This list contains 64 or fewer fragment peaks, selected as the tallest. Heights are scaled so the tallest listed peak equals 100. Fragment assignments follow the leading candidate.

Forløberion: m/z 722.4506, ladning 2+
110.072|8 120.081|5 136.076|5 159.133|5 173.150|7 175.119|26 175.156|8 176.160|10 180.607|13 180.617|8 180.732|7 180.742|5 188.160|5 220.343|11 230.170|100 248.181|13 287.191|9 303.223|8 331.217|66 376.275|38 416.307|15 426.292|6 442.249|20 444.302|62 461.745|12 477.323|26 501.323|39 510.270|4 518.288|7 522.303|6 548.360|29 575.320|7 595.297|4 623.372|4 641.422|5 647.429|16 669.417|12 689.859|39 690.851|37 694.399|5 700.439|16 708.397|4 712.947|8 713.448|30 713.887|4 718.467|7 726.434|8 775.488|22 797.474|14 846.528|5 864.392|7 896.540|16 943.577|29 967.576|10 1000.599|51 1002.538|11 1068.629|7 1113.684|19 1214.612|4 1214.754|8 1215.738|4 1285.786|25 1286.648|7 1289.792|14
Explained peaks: 230.170: whole tag | 303.223: a1 | 331.217: b1 | 376.275: y1 | 416.307: a2 | 426.292: b2-H2O | 444.302: b2 | 477.323: y2 | 501.323: b3 | 548.360: y3 | 641.422: a5 | 647.429: y4 | 669.417: b5 | 713.448: precursor-H2O²⁺ | 718.467: y5 | 726.434: b6 | 775.488: y6 | 797.474: b7 | 846.528: y7 | 896.540: b8 | 943.577: y8 | 967.576: b9 | 1000.599: y9 | 1068.629: b10 | 1113.684: y10
Candidate sequences:
* (tmt)-TIGPAGAVATK(tmt) (very strong)
Mods: a TMT 6/10/11-plex tag on the N-terminus and a TMT 6/10/11-plex tag on K11 | Molecular formula: C59[13C]8H116N14[15N]2O18 | Calculated monoisotopic mass: 1442.8863 Da | Mass error: +0.3 ppm | Explained intensity: 61% | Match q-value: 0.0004 | Neutral mass: 1442.887 Da | Specificity: one end was not made by the enzyme | Order not fixed by the main ion series: none

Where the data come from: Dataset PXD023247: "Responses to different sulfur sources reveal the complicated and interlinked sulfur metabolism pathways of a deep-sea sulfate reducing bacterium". The sample was prepared from Oceanidesulfovibrio marinus. Recorded for this sample: run type: fraction series; strain: CS1; material: cells. Protein digestion was performed with trypsin. Run on Q Exactive Plus, fragmented with HCD.